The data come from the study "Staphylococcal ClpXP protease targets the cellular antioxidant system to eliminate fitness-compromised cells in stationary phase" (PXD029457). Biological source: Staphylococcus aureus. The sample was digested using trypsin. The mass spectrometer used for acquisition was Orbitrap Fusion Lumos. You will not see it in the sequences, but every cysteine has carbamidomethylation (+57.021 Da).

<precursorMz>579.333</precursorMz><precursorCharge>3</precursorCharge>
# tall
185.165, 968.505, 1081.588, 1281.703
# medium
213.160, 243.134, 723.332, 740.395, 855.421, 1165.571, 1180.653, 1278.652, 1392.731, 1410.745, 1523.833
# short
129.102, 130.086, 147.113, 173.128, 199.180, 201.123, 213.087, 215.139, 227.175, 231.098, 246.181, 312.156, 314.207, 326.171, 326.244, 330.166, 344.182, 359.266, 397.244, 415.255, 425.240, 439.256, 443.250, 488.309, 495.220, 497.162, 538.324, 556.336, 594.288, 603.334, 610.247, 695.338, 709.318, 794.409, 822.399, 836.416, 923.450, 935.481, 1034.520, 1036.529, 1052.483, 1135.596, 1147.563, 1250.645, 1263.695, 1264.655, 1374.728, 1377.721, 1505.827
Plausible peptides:
#1 VIIETVLLDHDEIVK (very high)
Modified residues: none; Chemical formula: C79H134N18O25; Calculated mass: 1734.9768 Da; Bonds covered: 13 of 14; Residues the ladder does not order: V1-I2
Ion assignments:
129.102 y1-H2O
130.086 y1-NH3
147.113 y1
173.128 internal-TV-CO
185.165 a2
199.180 internal-II-CO
201.123 internal-TV
213.087 internal-ET-H2O
213.160 b2
215.139 internal-IE-CO
227.175 internal-II
231.098 internal-ET
243.134 internal-IE
246.181 y2
312.156 internal-ETV-H2O
314.207 internal-TVL
326.171 internal-IET-H2O
326.244 b3
330.166 internal-ETV
344.182 internal-IET
359.266 y3
443.250 internal-IETV
488.309 y4
495.220 internal-HDEI
497.162 internal-DHDE
538.324 b5-H2O
556.336 b5
603.334 y5
740.395 y6
855.421 y7
968.505 y8
1081.588 y9
1180.653 y10
1263.695 y11-H2O
1281.703 y11
1377.721 b12
1392.731 y12-H2O
1410.745 y12
1505.827 y13-H2O
1523.833 y13